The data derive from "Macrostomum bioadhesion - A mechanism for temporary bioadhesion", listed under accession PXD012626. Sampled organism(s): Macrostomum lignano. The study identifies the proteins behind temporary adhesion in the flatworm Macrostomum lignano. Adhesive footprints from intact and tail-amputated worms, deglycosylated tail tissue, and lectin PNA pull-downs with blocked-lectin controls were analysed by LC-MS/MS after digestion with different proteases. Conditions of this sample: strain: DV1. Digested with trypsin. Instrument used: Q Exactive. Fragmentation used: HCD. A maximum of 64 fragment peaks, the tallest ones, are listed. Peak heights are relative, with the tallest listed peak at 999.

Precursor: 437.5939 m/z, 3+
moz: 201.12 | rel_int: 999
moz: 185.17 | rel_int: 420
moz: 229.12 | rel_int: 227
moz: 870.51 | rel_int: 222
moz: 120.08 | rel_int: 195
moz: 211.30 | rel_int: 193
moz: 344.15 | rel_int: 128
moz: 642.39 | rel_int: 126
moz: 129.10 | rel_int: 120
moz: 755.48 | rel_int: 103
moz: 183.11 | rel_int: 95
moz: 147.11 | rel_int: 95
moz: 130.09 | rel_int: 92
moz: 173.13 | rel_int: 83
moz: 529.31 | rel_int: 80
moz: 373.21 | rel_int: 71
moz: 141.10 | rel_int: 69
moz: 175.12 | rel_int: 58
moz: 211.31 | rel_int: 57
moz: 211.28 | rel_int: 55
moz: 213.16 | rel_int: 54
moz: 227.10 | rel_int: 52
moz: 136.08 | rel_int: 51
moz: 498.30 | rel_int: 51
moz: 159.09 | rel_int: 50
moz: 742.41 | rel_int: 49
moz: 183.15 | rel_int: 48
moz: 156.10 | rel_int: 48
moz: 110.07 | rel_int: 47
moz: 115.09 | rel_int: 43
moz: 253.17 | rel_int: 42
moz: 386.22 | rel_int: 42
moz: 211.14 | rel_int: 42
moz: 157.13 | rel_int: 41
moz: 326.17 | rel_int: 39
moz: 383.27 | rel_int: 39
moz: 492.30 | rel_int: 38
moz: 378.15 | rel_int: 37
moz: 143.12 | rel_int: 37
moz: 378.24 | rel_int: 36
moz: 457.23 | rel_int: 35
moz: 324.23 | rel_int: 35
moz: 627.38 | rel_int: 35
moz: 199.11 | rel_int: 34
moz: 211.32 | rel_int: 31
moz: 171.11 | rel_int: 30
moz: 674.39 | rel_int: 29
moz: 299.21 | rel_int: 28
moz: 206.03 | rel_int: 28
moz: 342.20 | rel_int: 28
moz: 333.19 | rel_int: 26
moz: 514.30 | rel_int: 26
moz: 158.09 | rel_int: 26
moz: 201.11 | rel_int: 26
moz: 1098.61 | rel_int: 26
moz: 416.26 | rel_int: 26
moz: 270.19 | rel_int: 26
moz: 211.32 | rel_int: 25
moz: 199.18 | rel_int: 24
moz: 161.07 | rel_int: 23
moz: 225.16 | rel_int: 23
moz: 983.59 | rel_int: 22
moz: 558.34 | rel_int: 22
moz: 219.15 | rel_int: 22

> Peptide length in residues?
It contains 11 residues.

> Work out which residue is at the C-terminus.
That is lysine (K).

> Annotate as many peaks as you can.
147.11 [y1 +K]; 373.21 [y3 +PE]; 529.31 [y4 +R]; 642.39 [y5 +L]; 755.48 [y6 +L]; 378.24 [y6^2]; 870.51 [y7 +D]; 983.59 [y8 +I]; 492.30 [y8^2]; 1098.61 [y9 +D]; 213.16 [b2 +VL]; 129.10 [y1-H2O]; 130.09 [y1-NH3]; 185.17 [a2]; 342.20 [internal-LDI]; 344.15 [internal-DID]; 383.27 [internal-LLR]; 457.23 [internal-LDID]; 498.30 [internal-DLLR]

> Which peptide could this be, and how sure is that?
VLDIDLLRPEK
Reliability: high

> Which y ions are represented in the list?
y1, y3, y4, y5, y6, y7, y8 and y9.